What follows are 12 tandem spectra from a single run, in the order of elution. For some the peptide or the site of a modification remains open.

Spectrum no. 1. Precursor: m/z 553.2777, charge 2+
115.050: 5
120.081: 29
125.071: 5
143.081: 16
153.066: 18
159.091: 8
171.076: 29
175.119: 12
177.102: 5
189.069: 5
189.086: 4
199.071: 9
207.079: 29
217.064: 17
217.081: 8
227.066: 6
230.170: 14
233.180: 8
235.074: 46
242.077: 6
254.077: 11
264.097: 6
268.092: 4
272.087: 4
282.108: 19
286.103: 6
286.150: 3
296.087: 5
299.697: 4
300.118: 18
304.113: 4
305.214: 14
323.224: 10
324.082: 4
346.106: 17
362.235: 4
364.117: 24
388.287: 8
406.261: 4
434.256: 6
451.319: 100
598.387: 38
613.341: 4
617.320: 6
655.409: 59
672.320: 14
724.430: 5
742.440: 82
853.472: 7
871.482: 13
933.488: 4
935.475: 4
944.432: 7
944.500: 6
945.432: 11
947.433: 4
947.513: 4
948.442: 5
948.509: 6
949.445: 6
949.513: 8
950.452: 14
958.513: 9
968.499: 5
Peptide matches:
- M[Oxidation]SESGFK[TMTpro] - 0.99
PTMs: oxidation on M1 and a TMTpro tag on K7 | Molecular formula: C41[13C]7H77N9[15N]2O16S | Calculated mass: 1104.5446 Da | Cleavages seen: 6 of 6 | From protein: Fibronectin (FN1, P02751) | Species: Homo sapiens
Fragment annotation: {"120.08": "Imm-F", "171.08": "b2-CH4SO", "189.09": "int SE-CO", "199.07": "int SE-H2O", "207.08": "a2", "217.06": "b2-H2O", "217.08": "int SE", "235.07": "b2", "286.10": "int SES-H2O", "300.12": "b3-CH4SO", "304.11": "int SES", "305.21": "intact tag", "346.11": "b3-H2O", "364.12": "b3", "451.32": "y1", "598.39": "y2", "655.41": "y3", "724.43": "y4-H2O", "742.44": "y4", "853.47": "y5-H2O", "871.48": "y5", "958.51": "y6"}

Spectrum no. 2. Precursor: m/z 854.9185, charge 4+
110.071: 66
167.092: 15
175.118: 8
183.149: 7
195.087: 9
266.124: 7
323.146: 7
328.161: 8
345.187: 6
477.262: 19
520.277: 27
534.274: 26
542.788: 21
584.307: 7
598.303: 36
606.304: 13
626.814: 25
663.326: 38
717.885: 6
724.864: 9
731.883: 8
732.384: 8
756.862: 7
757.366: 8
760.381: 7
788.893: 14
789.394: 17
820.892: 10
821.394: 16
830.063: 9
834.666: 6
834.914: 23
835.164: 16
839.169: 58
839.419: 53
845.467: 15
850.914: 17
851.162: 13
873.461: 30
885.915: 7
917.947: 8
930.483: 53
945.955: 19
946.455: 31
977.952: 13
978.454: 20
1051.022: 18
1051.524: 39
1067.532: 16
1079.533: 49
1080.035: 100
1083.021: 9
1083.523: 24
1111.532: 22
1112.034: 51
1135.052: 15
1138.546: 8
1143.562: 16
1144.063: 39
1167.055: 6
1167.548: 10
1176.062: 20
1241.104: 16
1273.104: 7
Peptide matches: no peptide assigned

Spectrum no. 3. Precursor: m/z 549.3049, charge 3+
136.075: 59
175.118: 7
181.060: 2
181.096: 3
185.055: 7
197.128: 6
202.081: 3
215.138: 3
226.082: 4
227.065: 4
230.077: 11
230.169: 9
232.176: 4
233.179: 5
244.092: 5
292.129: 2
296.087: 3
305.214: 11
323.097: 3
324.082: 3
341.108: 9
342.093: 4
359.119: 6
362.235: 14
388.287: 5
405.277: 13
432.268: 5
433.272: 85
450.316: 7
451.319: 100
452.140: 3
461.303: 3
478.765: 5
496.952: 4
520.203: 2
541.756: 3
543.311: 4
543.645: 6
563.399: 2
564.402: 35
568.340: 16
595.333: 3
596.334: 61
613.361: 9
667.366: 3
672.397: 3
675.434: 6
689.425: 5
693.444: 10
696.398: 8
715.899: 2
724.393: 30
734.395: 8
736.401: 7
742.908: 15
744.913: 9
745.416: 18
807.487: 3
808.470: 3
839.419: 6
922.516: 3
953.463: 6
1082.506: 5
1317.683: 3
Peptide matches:
- [TMTpro]-GAYQN[Deamidated]NEIK[TMTpro] - 0.95
PTMs: a TMTpro tag on the N-terminus, deamidation on N5 and a TMTpro tag on K9 | Molecular formula: C60[13C]14H118N14[15N]4O23 | Calculated mass: 1644.8968 Da | Cleavages seen: 8 of 8 | From protein: Apolipoprotein B-100 (APOB, P04114) | Species: Homo sapiens
Fragment annotation: {"136.08": "Imm-Y", "202.08": "int N[Deamidated]N-CO", "230.08": "int N[Deamidated]N", "244.09": "int QN[Deamidated]", "292.13": "int YQ", "305.21": "intact tag", "341.11": "int N[Deamidated]NE-H2O", "359.12": "int N[Deamidated]NE", "362.24": "b1", "405.28": "a2", "433.27": "b2", "451.32": "y1", "564.40": "y2", "568.34": "a3", "596.33": "b3", "675.43": "y3-H2O", "693.44": "y3", "696.40": "a4", "724.39": "b4", "807.49": "y4", "839.42": "b5", "922.52": "y5", "953.46": "b6", "1082.51": "b7"}

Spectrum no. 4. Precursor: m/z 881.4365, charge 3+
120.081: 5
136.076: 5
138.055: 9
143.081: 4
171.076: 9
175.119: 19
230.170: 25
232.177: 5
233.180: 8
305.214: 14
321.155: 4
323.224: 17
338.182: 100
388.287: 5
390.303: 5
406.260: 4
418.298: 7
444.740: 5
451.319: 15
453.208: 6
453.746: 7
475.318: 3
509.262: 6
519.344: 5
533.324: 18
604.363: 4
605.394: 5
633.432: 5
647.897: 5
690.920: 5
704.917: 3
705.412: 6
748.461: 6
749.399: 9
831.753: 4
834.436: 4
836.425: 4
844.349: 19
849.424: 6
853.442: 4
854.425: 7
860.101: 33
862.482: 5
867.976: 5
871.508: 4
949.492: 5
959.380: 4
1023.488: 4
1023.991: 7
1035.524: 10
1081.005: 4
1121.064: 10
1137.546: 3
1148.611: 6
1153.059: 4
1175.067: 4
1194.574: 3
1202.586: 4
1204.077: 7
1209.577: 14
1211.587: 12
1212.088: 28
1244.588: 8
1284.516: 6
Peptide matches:
- [TMTpro]-LDSELK[TMTpro]NM[Oxidation]QDM[Dioxidation]VEDYR - 0.85
- none of these - 0.15
PTMs: a TMTpro tag on the N-terminus, a TMTpro tag on K6, oxidation on M8 and dioxidation on M11 | Molecular formula: C98[13C]14H182N24[15N]4O40S2 | Calculated mass: 2641.2861 Da | Cleavages seen: 11 of 15 | From protein: Keratin, type II cytoskeletal 1 (KRT1, P04264) | Species: Homo sapiens
Fragment annotation: {"136.08": "Imm-Y", "175.12": "y1", "305.21": "intact tag", "321.16": "y2-NH3", "338.18": "y2", "390.30": "a1", "418.30": "b1", "453.21": "y3", "533.32": "b2", "647.90": "b6++", "704.92": "b7++", "705.41": "b7++ isotope", "749.40": "b4", "844.35": "y6", "860.10": "prec-CH4SO+++", "862.48": "b5", "959.38": "y7", "1153.06": "b14++", "1284.52": "y10-CH4SO"}

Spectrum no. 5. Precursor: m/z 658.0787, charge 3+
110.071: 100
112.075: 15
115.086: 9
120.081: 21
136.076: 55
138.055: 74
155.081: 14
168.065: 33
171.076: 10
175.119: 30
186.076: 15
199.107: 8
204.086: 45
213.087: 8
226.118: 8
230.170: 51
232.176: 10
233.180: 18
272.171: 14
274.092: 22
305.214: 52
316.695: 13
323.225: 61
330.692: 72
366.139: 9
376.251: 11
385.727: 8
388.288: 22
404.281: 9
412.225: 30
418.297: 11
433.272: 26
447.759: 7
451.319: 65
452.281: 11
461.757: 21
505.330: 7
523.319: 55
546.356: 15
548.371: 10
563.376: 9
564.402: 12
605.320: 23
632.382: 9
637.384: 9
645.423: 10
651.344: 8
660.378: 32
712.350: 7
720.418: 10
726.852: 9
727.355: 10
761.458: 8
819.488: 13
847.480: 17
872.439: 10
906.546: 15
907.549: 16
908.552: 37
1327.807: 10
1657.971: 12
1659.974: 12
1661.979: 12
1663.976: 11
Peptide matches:
- [TMTpro]-QLVSN[Deamidated]LEK[TMTpro]K[TMTpro] - 0.55
- none of these - 0.45
Fragment annotation: {"305.21": "intact tag", "433.27": "b1", "451.32": "y1", "546.36": "b2", "563.38": "y4++", "645.42": "b3", "761.46": "b8++", "819.49": "a5", "847.48": "b5", "1327.81": "y6"}

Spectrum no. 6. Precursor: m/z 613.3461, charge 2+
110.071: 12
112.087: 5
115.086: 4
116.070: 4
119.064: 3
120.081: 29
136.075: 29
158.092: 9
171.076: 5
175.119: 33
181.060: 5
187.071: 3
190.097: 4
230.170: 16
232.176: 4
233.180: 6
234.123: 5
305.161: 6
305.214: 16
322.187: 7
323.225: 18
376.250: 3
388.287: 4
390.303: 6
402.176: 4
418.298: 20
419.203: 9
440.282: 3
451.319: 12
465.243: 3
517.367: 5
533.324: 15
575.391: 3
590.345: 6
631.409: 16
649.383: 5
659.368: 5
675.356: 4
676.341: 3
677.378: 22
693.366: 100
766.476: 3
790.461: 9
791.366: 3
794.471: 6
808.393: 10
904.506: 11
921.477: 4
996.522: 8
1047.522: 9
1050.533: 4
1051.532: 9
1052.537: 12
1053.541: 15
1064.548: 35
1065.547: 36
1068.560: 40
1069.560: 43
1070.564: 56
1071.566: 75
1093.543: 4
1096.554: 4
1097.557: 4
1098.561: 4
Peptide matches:
- [TMTpro]-LDGSINFR - 0.99
PTMs: a TMTpro tag on the N-terminus | Molecular formula: C48[13C]7H89N13[15N]2O16 | Calculated mass: 1224.6787 Da | Cleavages seen: 7 of 7 | From protein: Collagen alpha-3(VI) chain (COL6A3, P12111) | Species: Homo sapiens
Fragment annotation: {"112.09": "Imm-R-NH3", "120.08": "Imm-F", "158.09": "y1-NH3", "175.12": "y1", "305.16": "y2-NH3", "305.21": "intact tag", "322.19": "y2", "390.30": "a1", "418.30": "b1", "419.20": "y3-NH3", "533.32": "b2", "590.35": "b3", "649.38": "a4", "659.37": "b4-H2O", "675.36": "y6-H2O", "676.34": "y6-NH3", "677.38": "b4", "693.37": "y6", "790.46": "b5", "791.37": "y7-NH3", "808.39": "y7", "904.51": "b6"}

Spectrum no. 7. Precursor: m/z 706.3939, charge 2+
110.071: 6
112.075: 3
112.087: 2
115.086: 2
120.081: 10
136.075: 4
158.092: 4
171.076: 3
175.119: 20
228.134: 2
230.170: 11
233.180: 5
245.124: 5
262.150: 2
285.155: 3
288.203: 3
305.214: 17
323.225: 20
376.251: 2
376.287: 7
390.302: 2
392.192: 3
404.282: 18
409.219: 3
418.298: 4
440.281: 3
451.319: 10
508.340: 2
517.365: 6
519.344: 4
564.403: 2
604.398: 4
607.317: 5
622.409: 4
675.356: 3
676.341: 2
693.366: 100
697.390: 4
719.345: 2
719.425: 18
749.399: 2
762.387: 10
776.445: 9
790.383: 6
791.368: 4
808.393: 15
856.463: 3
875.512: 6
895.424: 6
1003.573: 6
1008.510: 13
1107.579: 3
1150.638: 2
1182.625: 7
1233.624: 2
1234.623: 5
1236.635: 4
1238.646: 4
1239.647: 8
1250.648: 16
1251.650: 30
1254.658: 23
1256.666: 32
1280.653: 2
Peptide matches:
- [TMTpro]-VLSN[Deamidated]GVQFSR - 0.99
PTMs: a TMTpro tag on the N-terminus and deamidation on N4 | Molecular formula: C56[13C]7H103N15[15N]2O19 | Calculated mass: 1410.7792 Da | Cleavages seen: 9 of 9 | From protein: Galactose mutarotase (GALM, Q96C23) | Species: Homo sapiens
Fragment annotation: {"112.09": "Imm-R-NH3", "120.08": "Imm-F", "158.09": "y1-NH3", "175.12": "y1", "228.13": "int VQ", "245.12": "y2-NH3", "262.15": "y2", "285.16": "int GVQ", "305.21": "intact tag", "376.29": "a1", "392.19": "y3-NH3", "404.28": "b1", "409.22": "y3", "517.37": "b2", "604.40": "b3", "675.36": "y6-H2O", "676.34": "y6-NH3", "693.37": "y6", "697.39": "prec-H2O++", "719.43": "b4", "776.45": "b5", "790.38": "y7-H2O", "791.37": "y7-NH3", "808.39": "y7", "875.51": "b6", "895.42": "y8", "1003.57": "b7", "1008.51": "y9", "1150.64": "b8"}

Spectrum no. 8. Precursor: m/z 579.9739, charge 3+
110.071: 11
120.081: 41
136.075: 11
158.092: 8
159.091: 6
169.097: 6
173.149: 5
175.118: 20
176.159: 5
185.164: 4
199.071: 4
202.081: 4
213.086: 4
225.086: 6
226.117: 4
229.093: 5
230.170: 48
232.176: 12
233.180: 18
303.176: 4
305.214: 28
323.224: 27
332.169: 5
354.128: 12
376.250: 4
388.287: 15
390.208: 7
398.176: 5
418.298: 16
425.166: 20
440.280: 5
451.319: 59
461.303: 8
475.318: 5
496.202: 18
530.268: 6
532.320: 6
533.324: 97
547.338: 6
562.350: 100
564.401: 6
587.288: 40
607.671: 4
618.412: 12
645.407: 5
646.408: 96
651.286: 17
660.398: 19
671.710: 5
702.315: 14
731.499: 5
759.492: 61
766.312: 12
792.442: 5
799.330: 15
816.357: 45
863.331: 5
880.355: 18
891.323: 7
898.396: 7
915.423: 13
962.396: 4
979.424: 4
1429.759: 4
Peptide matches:
- [TMTpro]-IDILVNN[Deamidated]GGM[Oxidation]SQR - 0.99
PTMs: a TMTpro tag on the N-terminus, deamidation on N7 and oxidation on M10 | Molecular formula: C66[13C]7H125N19[15N]2O25S | Calculated mass: 1736.9052 Da | Cleavages seen: 10 of 12 | From protein: Dehydrogenase/reductase SDR family member 7 (DHRS7, Q9Y394) | Species: Homo sapiens
Fragment annotation: {"158.09": "y1-NH3", "175.12": "y1", "303.18": "y2", "305.21": "intact tag", "390.21": "y3", "418.30": "b1", "530.27": "y5-CH4SO", "533.32": "b2", "587.29": "y6-CH4SO", "618.41": "a3", "646.41": "b3", "651.29": "y6", "702.32": "y7-CH4SO", "731.50": "a4", "759.49": "b4", "766.31": "y7", "816.36": "y8-CH4SO", "863.33": "y8-NH3", "880.36": "y8", "915.42": "y9-CH4SO", "962.40": "y9-NH3", "979.42": "y9"}

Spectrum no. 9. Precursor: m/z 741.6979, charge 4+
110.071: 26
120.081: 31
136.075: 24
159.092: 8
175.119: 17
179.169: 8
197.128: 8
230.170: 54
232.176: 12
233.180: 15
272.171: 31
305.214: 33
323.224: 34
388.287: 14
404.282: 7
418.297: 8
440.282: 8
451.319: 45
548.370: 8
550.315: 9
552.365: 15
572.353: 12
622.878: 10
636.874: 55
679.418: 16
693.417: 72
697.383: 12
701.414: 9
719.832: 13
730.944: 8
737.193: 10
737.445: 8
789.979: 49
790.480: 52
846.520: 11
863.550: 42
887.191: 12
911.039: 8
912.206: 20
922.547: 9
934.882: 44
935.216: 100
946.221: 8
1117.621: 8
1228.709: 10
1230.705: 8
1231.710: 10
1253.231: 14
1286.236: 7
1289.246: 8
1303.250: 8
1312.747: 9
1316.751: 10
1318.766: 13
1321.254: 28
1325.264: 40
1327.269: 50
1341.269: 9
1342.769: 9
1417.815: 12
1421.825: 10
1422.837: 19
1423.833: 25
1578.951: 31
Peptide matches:
- [TMTpro]-GSTFK[TMTpro]E[Methyl]IPVTVYRPTLTK[TMTpro] - 0.35
- none of these - 0.65
Fragment annotation: {"120.08": "Imm-F", "136.08": "Imm-Y", "305.21": "intact tag", "451.32": "y1", "550.32": "b3", "552.37": "y2", "636.87": "b6++", "693.42": "b7++", "697.38": "b4", "737.19": "prec-H2O++++", "737.45": "prec-NH3++++", "789.98": "y11++", "790.48": "y11++ isotope", "846.52": "y12++", "863.55": "y5", "1578.95": "y11"}

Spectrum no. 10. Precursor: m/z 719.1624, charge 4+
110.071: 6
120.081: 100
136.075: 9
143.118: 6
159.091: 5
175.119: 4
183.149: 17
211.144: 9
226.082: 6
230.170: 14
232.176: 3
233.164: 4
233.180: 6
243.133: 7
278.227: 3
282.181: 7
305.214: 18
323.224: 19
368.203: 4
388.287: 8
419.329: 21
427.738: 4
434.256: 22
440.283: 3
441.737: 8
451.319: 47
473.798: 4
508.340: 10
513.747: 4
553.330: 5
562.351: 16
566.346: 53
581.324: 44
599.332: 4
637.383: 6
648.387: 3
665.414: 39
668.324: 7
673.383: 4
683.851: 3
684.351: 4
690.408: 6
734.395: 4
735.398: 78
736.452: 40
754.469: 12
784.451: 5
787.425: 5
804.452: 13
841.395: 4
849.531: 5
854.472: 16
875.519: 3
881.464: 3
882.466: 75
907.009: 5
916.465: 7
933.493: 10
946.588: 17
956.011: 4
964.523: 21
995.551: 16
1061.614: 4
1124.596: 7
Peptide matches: none found

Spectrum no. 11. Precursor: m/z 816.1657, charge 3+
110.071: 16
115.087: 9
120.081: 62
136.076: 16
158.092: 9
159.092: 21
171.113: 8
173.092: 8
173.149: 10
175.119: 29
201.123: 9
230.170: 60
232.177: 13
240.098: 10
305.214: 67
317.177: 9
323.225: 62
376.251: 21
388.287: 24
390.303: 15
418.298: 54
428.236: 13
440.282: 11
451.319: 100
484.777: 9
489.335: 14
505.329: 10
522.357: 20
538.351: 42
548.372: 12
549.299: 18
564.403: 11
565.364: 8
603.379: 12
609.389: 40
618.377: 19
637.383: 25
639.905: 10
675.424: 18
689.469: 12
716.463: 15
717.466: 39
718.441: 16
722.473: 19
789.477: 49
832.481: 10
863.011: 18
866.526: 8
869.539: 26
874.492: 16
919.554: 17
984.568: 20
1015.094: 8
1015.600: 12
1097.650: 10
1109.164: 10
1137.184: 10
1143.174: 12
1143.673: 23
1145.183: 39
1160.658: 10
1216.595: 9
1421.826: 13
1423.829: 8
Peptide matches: no confident match

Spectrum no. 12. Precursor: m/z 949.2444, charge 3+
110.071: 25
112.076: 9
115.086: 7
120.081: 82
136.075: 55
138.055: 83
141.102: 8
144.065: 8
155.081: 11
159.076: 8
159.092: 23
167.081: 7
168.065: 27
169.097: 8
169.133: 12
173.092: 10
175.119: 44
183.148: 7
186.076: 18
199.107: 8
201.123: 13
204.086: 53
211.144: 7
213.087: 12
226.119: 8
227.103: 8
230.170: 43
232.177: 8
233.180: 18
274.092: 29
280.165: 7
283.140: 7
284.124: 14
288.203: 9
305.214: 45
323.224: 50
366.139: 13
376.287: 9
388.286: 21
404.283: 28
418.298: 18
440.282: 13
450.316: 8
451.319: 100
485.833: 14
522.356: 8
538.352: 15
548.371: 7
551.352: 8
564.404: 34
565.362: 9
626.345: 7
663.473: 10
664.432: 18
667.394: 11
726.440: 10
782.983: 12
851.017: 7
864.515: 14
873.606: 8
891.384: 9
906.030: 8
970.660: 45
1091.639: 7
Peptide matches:
- [TMTpro]-VFLPK[TMTpro]EELYM[Oxidation]PPLVIK[TMTpro] as its M+1 isotope - 0.99
PTMs: a TMTpro tag on the N-terminus, a TMTpro tag on K5, oxidation on M10 and a TMTpro tag on K16 | Molecular formula: C118[13C]21H225N21[15N]6O32S | Calculated mass: 2843.7056 Da | Cleavages seen: 11 of 15 | From protein: Myoferlin (MYOF, Q9NZM1) | Species: Homo sapiens
Fragment annotation: {"120.08": "Imm-F", "136.08": "Imm-Y", "305.21": "intact tag", "376.29": "a1", "404.28": "b1", "451.32": "y1", "485.83": "y6++", "551.35": "b2", "564.40": "y2", "663.47": "y3", "664.43": "b3", "726.44": "b7++", "782.98": "b8++", "864.52": "b9++", "873.61": "y5", "970.66": "y6", "1091.64": "b13++"}

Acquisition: Taxonomy: Homo sapiens. Enzyme: trypsin. Instrument = Orbitrap Exploris 480; fragmentation = HCD.